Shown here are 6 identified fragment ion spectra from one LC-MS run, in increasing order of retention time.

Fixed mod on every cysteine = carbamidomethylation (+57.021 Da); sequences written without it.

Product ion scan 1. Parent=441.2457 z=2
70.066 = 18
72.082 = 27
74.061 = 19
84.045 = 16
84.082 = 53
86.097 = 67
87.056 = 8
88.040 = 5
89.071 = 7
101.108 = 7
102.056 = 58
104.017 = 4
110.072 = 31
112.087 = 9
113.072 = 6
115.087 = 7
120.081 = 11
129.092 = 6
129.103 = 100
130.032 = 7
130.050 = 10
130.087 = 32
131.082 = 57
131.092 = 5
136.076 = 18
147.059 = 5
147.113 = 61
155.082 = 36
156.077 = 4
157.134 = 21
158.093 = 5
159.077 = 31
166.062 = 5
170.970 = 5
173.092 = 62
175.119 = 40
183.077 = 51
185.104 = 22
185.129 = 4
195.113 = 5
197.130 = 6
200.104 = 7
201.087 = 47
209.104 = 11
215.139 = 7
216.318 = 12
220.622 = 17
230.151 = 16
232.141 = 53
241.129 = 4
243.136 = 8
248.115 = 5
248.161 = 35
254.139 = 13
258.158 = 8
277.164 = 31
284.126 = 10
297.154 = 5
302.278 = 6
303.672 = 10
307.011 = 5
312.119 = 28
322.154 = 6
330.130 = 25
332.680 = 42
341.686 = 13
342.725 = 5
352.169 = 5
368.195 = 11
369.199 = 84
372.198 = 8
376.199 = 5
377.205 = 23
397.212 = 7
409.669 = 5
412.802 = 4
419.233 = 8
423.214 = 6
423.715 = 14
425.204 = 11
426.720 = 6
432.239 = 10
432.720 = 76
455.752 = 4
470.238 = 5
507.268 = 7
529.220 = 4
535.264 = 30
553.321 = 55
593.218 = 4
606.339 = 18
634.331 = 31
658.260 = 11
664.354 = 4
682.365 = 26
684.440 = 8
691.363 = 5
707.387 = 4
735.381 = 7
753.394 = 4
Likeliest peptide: TRNYVTK
Match confidence: 95%
Modified residues: none
Monoisotopic mass: 880.4767 Da
Error: +0.2 ppm
Organism: Ectocarpus siliculosus
Residues whose order the peaks leave open: T1-R2
Labelled peaks: immonium V 72.08, a1 74.06, immonium K-NH3 84.08, immonium N 87.06, immonium K 101.11, immonium R-NH3 112.09, y1-H2O 129.10, y1-NH3 130.09, y1-NH3 isotope 131.09, immonium Y 136.08, y1 147.11, y2-H2O 230.15, b2-NH3 241.13, y2 248.16, b2 258.16, b6 2+ 368.20, b3 372.20, p-H2O 2+ 432.24, a4 507.27, b4 535.26, a5 606.34, b5 634.33, a6 707.39, b6 735.38

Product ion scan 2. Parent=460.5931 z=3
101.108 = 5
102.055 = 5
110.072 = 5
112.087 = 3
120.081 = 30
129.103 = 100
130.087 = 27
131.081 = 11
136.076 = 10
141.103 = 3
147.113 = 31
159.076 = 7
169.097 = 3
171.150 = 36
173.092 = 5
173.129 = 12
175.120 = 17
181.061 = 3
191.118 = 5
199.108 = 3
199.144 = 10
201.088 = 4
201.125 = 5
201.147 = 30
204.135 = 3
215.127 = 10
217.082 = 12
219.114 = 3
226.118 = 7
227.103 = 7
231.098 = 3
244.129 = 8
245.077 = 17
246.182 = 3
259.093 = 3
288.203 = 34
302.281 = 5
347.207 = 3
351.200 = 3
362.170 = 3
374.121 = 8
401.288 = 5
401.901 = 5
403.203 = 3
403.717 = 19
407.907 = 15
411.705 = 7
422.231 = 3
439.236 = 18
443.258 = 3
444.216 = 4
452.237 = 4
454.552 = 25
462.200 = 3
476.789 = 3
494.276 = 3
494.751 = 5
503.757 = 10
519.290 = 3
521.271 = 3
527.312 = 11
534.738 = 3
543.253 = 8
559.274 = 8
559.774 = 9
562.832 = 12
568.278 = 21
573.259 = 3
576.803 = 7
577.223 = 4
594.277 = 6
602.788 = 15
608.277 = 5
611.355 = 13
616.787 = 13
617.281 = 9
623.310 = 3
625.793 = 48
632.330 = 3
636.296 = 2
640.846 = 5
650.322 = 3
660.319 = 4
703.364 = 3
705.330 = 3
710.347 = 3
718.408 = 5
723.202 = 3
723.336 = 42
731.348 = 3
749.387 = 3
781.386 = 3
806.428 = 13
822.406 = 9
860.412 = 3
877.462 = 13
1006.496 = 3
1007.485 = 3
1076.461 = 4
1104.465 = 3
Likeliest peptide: VKDKKASEFATR
Match confidence: 90%
Modified residues: none
Monoisotopic mass: 1378.7569 Da
Error: +0.4 ppm
Organism: Ectocarpus siliculosus
Residues whose order the peaks leave open: A10-T11
Labelled peaks: immonium K 101.11, immonium E 102.06, immonium R-NH3 112.09, immonium F 120.08, y1 175.12, y3 347.21, y4 494.28, y9 2+ 519.29, y10 2+ 576.80, y5 623.31, y11-NH3 2+ 632.33, y11 2+ 640.85, y6 710.35, y7 781.39

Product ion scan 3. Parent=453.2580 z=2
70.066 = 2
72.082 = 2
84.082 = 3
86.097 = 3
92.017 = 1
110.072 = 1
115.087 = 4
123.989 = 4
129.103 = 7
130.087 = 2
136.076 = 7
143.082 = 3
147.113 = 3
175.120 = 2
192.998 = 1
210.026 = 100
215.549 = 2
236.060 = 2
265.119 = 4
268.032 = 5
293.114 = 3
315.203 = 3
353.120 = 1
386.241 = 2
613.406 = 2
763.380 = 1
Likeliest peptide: YEVKAPAK
Match confidence: 99%
Modified residues: none
Monoisotopic mass: 904.5018 Da
Error: -0.4 ppm
Organism: Ectocarpus siliculosus
Residues whose order the peaks leave open: Y1-E2, V3-K4, P6-A7
Labelled peaks: immonium P 70.07, immonium V 72.08, immonium K-NH3 84.08, y1-H2O 129.10, y1-NH3 130.09, immonium Y 136.08, y1 147.11, a2 265.12, b2 293.11, y3 315.20, y4 386.24, y6 613.41

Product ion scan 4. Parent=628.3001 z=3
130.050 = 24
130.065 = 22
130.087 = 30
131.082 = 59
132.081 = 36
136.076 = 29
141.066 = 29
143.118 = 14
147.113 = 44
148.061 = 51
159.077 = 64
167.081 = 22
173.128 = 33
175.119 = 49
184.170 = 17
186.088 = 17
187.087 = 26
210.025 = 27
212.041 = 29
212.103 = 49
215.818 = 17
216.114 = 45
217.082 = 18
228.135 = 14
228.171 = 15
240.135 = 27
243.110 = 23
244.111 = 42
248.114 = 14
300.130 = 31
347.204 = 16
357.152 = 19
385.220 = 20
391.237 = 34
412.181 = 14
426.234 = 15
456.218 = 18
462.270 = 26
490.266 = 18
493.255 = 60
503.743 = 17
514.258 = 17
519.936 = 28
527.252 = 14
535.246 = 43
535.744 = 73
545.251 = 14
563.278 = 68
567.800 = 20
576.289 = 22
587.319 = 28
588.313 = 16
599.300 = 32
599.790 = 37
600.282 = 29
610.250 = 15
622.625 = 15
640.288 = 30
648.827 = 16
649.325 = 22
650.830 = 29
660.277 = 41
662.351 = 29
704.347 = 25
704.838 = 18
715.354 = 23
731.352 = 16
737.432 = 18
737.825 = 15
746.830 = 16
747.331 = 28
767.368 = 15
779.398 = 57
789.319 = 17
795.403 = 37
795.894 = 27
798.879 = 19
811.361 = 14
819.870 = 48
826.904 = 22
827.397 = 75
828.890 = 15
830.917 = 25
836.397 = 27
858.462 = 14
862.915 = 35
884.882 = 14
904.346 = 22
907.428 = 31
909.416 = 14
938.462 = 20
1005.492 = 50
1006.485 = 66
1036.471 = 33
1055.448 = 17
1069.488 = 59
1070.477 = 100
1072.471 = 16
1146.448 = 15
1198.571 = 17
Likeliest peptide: RVECDEDGGQFKAPFK
Match confidence: 90%
Modified residues: only the fixed ones
Monoisotopic mass: 1881.8679 Da
Error: +5.6 ppm
Organism: Ectocarpus siliculosus
Residues whose order the peaks leave open: R1-E3, G8-Q10, F11-K12, P14-F15
Labelled peaks: y1-NH3 130.09, y1 147.11, b3 385.22, y3 391.24, y4 462.27, y9 2+ 490.27, b4 545.25, p-NH3 3+ 622.63, b5 660.28, y6 737.43, b13-H2O 2+ 737.83, b13 2+ 746.83, b13 2+ isotope 747.33, b6 789.32, b7 904.35, b10 1146.45

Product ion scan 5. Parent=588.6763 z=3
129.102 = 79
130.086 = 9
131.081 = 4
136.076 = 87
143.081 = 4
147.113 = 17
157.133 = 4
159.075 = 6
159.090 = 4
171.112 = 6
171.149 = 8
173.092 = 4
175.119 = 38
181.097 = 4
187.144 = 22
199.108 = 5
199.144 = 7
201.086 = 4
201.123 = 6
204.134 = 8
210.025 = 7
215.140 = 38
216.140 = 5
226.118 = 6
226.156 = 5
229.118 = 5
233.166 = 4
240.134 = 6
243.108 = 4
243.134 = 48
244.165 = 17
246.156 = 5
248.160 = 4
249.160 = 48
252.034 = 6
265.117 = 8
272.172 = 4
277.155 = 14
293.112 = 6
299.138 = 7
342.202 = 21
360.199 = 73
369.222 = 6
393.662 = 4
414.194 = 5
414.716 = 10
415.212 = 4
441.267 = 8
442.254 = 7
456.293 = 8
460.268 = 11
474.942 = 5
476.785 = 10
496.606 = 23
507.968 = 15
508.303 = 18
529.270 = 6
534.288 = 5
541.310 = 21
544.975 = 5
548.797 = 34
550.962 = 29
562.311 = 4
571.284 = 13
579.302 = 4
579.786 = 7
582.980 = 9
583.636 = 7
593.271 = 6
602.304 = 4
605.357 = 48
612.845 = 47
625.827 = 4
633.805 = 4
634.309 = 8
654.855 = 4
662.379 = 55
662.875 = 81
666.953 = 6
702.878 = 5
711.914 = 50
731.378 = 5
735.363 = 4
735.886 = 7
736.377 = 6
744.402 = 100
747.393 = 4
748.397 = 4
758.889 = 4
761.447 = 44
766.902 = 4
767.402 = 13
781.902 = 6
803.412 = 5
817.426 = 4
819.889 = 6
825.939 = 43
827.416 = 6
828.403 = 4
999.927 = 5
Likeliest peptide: LEVVVKGSGPGREPAIR
Match confidence: 90%
Modified residues: none
Monoisotopic mass: 1763.0054 Da
Error: +1.0 ppm
Organism: Ectocarpus siliculosus
Residues whose order the peaks leave open: L1-E2, G7-E13, P14-I16
Labelled peaks: y1 175.12, a2 215.14, b2 243.13, b3 342.20, b4 441.27, y4 456.29, y14 3+ 474.94, y15 3+ 507.97, y15 3+ isotope 508.30, y11 2+ 548.80, y12 2+ 612.85, y13 2+ 662.38, y13 2+ isotope 662.88, y14 2+ 711.91, y15 2+ 761.45

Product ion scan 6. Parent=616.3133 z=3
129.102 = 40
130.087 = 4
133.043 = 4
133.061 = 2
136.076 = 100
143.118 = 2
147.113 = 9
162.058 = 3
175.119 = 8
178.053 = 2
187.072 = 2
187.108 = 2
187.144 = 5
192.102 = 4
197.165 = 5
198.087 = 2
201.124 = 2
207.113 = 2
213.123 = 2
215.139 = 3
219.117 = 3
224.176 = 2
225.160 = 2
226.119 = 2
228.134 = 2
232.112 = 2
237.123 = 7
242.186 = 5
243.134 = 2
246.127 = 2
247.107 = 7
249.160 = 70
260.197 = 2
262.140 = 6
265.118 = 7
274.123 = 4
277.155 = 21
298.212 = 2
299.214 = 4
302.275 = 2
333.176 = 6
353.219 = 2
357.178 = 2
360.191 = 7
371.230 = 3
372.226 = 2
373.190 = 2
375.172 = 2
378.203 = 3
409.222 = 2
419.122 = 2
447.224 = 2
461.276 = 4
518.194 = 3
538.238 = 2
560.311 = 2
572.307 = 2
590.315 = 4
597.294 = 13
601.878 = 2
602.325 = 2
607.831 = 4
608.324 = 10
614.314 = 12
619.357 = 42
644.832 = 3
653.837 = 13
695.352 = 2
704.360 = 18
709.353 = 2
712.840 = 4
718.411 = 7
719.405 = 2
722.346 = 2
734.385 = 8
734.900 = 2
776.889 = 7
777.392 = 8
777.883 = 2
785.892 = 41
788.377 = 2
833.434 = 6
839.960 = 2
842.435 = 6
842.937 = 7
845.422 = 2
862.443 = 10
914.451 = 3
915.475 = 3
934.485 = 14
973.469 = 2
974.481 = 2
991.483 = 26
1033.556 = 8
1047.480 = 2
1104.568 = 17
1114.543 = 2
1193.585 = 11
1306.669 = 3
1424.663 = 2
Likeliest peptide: YLYTLCVTDKEKADK
Match confidence: 99%
Modified residues: only the fixed ones
Monoisotopic mass: 1845.9183 Da
Error: -0.1 ppm
Organism: Ectocarpus siliculosus
Residues whose order the peaks leave open: none
Labelled peaks: y1-H2O 129.10, y1-NH3 130.09, immonium C(cam) 133.04, immonium Y 136.08, y1 147.11, AD internal 187.07, TL-CO internal 187.14, VT internal 201.12, TL internal 215.14, YT-CO internal 237.12, LC-CO internal 246.13, YT-H2O internal 247.11, a2 249.16, y2 262.14, YT internal 265.12, LC internal 274.12, b2 277.16, y3 333.18, LYT-H2O internal 360.19, LCV internal 373.19, TLC internal 375.17, LYT internal 378.20, y4 461.28, YTLC internal 538.24, y5-H2O 572.31, y5 590.32, y10 2+ 597.29, y11-H2O 2+ 644.83, y11 2+ 653.84, y12-H2O 2+ 695.35, y12 2+ 704.36, y6 718.41, y13-H2O 2+ 776.89, y13-H2O 2+ isotope 777.39, y13 2+ 785.89, y7 833.43, y14 2+ 842.44, y14 2+ isotope 842.94, y8 934.49, y9 1033.56, y10 1193.59, y11 1306.67
Likely interfering peptide: KLEQDPLFSR (2+, m/z 616.84): y1 175.12, b2 242.19, b3 371.23, y3 409.22, b5 614.31, y5 619.36, y6 734.39, y7 862.44, y8 991.48, y9 1104.57

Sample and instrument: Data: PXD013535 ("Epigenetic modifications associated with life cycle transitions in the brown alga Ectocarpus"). Sample source (organism): Ectocarpus siliculosus. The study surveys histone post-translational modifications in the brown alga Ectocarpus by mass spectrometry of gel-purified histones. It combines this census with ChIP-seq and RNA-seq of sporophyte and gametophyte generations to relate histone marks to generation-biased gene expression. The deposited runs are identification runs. Digestion protease: trypsin. The instrument was Q Exactive HF-X, and the fragmentation method was HCD.